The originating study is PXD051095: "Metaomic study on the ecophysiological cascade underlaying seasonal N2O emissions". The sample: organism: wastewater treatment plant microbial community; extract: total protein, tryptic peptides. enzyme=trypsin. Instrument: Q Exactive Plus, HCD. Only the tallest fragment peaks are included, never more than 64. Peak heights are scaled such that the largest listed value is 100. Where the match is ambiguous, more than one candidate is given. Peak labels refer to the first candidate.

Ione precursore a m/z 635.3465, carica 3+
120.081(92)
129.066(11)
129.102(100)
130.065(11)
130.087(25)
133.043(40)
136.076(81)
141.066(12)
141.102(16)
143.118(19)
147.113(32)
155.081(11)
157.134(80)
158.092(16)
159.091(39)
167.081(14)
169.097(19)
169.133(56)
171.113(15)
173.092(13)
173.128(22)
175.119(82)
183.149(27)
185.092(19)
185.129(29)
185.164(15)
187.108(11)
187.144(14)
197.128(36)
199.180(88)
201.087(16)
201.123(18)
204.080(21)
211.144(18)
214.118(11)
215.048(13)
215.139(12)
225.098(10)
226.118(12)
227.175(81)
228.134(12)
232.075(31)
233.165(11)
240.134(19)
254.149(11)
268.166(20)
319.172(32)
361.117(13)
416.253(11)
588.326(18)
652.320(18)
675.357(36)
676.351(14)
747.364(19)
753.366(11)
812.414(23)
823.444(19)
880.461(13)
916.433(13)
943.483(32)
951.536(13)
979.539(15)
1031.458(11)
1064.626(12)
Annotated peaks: {"175.119": "y1", "588.326": "y4", "675.357": "y5", "812.414": "y6", "214.118": "b3", "823.444": "b9", "880.461": "b10", "979.539": "b11", "158.092": "y1-NH3", "951.536": "a11", "159.091": "Imm-W"}
Call: GGVALRPGDGVIHSWLNR
Probability: 90%
Next best: none
Modified residues: none | Formula: C84H134N28O23 | Calculated monoisotopic mass: 1903.0177 Da | Precursor mass error: +0.0 ppm | Explained intensity: 17% | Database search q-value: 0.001 | Protein match: Aconitate hydratase B (ACCUM_2991, A0A5S4EQ30) | Protein positions: 472-489 | Order taken from the database: G1-V3, A4-D9, W15-N17